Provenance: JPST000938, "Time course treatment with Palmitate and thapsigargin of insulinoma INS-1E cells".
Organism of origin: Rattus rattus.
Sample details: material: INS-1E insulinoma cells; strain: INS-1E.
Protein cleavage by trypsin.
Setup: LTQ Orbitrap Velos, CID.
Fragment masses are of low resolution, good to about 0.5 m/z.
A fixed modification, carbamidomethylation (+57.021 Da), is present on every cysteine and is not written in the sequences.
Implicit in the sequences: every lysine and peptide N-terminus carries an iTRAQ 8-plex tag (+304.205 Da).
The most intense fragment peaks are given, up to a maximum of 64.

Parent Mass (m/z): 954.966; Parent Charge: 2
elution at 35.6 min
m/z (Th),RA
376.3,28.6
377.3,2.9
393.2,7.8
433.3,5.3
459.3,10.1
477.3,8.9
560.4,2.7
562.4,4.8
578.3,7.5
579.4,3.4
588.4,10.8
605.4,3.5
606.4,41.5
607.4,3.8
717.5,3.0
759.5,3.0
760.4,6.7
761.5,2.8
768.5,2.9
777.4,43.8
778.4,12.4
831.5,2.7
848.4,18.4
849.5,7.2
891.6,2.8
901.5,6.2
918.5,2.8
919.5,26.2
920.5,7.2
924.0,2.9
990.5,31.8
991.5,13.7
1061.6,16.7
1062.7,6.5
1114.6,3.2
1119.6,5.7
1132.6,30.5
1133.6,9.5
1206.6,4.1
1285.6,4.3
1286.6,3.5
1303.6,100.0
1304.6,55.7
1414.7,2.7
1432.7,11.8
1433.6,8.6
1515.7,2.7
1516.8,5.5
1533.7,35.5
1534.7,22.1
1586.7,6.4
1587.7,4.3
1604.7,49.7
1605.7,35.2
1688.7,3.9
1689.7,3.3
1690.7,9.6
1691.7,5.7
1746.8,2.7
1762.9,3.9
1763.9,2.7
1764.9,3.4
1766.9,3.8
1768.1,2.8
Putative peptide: ATEPSEAAAPTGEW[+31.9898]R, 90%
Theoretical neutral mass: 1907.9168 Da; Cleavages seen: 9 of 14; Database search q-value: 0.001; Source protein: Metal transporter (Cnnm3, D4ACK7); Residues: 90-104; Measured neutral mass: 1907.917 Da; Order not shown by the fragments: P10-E13, W14-R15
Peak identities:
- b1, 376.3
- b1 M+1, 377.3
- y2, 393.2
- b2-H2O, 459.3
- b2, 477.3
- y10²⁺, 560.4
- a3, 578.3
- b3-H2O, 588.4
- b3, 606.4
- b3 M+1, 607.4
- y6-H2O, 759.5
- y6-NH3, 760.4
- y6-NH3 M+1, 761.5
- y6, 777.4
- y6 M+1, 778.4
- y7-NH3, 831.5
- y7, 848.4
- y7 M+1, 849.5
- a6, 891.6
- b6 or y8, 919.5
- y9, 990.5
- y9 M+1, 991.5
- b8, 1061.6
- b8 M+1, 1062.7
- b9-H2O, 1114.6
- y10, 1119.6
- b9, 1132.6
- b9 M+1, 1133.6
- y11, 1206.6
- y12-H2O, 1285.6
- y12, 1303.6
- y12 M+1, 1304.6
- y13-H2O, 1414.7
- y13, 1432.7
- y13 M+1, 1433.6
- y14-H2O, 1515.7
- b13, 1516.8
- y14, 1533.7
- y14 M+1, 1534.7